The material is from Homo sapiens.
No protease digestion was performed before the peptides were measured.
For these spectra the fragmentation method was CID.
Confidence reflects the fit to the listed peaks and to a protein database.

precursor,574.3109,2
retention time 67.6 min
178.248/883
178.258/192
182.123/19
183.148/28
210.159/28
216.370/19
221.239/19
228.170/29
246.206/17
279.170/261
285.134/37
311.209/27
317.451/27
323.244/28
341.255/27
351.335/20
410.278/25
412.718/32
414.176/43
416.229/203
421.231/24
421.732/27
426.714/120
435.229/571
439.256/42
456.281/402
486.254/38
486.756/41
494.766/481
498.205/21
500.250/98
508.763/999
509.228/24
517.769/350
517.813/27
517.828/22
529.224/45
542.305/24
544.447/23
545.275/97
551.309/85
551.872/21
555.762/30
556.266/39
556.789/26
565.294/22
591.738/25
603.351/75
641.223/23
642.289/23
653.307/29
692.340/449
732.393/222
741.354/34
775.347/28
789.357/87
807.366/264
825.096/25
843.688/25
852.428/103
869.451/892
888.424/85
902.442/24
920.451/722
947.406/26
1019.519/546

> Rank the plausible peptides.
1. KVLDFEHFL (99%)

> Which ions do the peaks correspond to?
279.17 y2 +FL; 416.23 y3 +H; 545.28 y4 +E; 692.34 y5 +F; 807.37 y6 +D; 920.45 y7 +L; 1019.52 y8 +V; 228.17 b2 +KV; 341.26 b3 +L; 456.28 b4 +D; 603.35 b5 +F; 732.39 b6 +E; 869.45 b7 +H; 435.23 b7^2; 508.76 b8^2 +F; 789.36 y6-H2O; 902.44 y7-H2O; 210.16 b2-H2O; 323.24 b3-H2O; 439.26 b4-NH3; 852.43 b7-NH3; 426.71 b7-NH3^2; 500.25 b8-NH3^2; 285.13 internal HF; 414.18 internal FEH

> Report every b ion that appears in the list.
b2, b3, b4, b5, b6, b7 and b8.